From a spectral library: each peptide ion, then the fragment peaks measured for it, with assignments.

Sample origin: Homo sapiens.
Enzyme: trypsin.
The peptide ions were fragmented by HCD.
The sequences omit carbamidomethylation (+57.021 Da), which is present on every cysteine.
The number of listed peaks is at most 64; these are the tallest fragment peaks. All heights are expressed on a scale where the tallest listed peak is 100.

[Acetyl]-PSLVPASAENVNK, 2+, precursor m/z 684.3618
100.291;1,
111.534;1,
112.076;16 <a1>,
115.663;1,
120.081;3,
127.293;1,
128.680;1,
129.102;2 <y1-H2O>,
131.106;1,
166.230;2,
191.080;4,
209.092;22 <b2-H2O>,
211.783;1,
227.103;17 <b2>,
261.155;3 <y2>,
276.170;3,
283.279;2,
294.181;4,
294.794;2,
304.165;7,
312.192;4 <a3>,
322.176;62 <b3-H2O>,
327.954;1,
331.390;2,
340.187;48 <b3>,
411.261;5 <a4>,
424.345;2,
439.257;13 <b4>,
442.407;1,
456.210;3 <PASAE internal>,
465.238;10 <y9^2+>,
474.268;6 <y4>,
552.257;2,
553.227;4,
570.253;7 <PASAEN internal>,
603.315;2 <y5>,
623.657;1,
641.322;3,
657.657;1,
669.321;14,
674.347;3 <y6>,
702.248;2,
761.378;6 <y7>,
783.356;2,
832.418;3 <y8>,
911.457;2 <y9-H2O>,
912.435;7 <y9-NH3>,
929.468;100 <y9>,
1028.535;9 <y10>,
1046.874;2,
1081.526;2,
1218.714;2,
1228.657;4 <y12>,
1299.077;1
Reliability: 99%

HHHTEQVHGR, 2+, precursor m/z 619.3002
90.096;7,
91.784;2,
110.072;81 <immonium H>,
123.056;2,
137.117;14,
175.120;11 <y1>,
178.107;2,
179.305;2,
195.088;2 <HG internal>,
200.971;2,
202.109;12,
214.110;3,
232.142;4 <y2>,
238.142;4,
247.131;22 <a2>,
258.099;55,
258.124;3,
266.477;2,
270.630;2,
275.095;4,
275.125;100 <b2>,
314.136;2,
394.175;24 <b3-H2O>,
473.237;8 <y8-H2O^2+>,
482.240;3 <y8^2+>,
482.742;3 <y8^2+ isotope>,
542.267;4 <y9-NH3^2+>,
550.771;9 <y9^2+>,
573.087;2,
596.332;4 <y5>,
601.783;8,
610.791;3 <p-NH3^2+>,
611.784;3,
725.365;4 <y6>,
826.420;31 <y7>,
827.412;10,
945.462;4 <y8-H2O>,
963.477;40 <y8>
Reliability: 99%

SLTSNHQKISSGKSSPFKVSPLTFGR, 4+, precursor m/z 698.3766
201.123;38 <b2>,
211.144;6 <PL internal>,
217.134;6 <PF-CO internal>,
245.128;7 <PF internal>,
276.168;6 <FK internal>,
284.159;6 <b3-H2O>,
302.171;6 <b3>,
345.698;20 <y6^2+>,
373.222;13 <PFK internal>,
379.207;6 <y3>,
381.140;6,
436.181;6,
440.188;6 <TSNH internal>,
480.256;23 <y4>,
568.242;10,
584.308;7,
593.341;15 <y5>,
640.305;8 <b6>,
641.326;10,
649.684;10,
655.688;8,
668.363;7,
672.357;9,
678.333;8,
690.392;84 <y6>,
692.391;7,
696.345;11,
711.884;7 <y13^2+>,
712.392;9 <y13^2+ isotope>,
735.326;6,
763.419;6 <y21^3+>,
763.755;9 <y21^3+ isotope>,
768.365;9 <b7>,
777.424;100 <y7>,
791.411;8,
804.449;10 <y15^2+>,
807.420;6,
809.427;6,
830.446;11 <y23^3+>,
847.958;9 <y16^2+>,
857.956;14,
858.452;16,
864.127;30 <y24^3+>,
876.492;58 <y8>,
878.484;6,
891.477;23 <y17^2+>,
894.464;8,
896.461;13 <b8>,
898.468;8,
906.463;8,
907.474;11,
935.445;12,
948.020;12 <y18^2+>,
950.996;6,
957.998;7 <b18^2+>,
1004.585;13 <y9>,
1005.558;7,
1012.066;8 <y19^2+>,
1012.581;9,
1028.101;6,
1151.637;7,
1168.602;7,
1184.586;11,
1248.707;13 <y11>
Reliability: 99%